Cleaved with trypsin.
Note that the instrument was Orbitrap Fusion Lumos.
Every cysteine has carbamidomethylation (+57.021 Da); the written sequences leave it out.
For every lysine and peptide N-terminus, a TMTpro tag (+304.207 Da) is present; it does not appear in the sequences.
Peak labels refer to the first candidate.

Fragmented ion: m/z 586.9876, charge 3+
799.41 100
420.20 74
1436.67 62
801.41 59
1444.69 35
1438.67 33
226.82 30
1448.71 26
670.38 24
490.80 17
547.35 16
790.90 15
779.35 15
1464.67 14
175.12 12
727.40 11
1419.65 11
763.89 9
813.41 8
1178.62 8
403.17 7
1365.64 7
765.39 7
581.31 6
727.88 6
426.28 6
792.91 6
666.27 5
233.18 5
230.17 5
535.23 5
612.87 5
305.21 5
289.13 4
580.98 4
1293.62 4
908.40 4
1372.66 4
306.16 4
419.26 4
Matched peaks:
175.12,y1
306.16,y2
420.20,y3
535.23,y4
666.27,y5
779.35,y6
908.40,y7
419.26,b1
426.28,b2++
490.80,b3++
547.35,b4++
612.87,b5++
670.38,b6++
727.40,b7++
792.91,b8++
289.13,y2-NH3
403.17,y3-NH3
580.98,parent-H2O+++
581.31,parent-NH3+++
305.21,whole tag
ID: NKELMDNMR
Certainty: 99%
Modifications: only the fixed ones; Calculated mass: 1757.9414 Da; Error: -0.2 ppm; Explained intensity: 34%; Bonds covered: 8 of 8; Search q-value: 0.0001; Precursor neutral mass: 1757.941 Da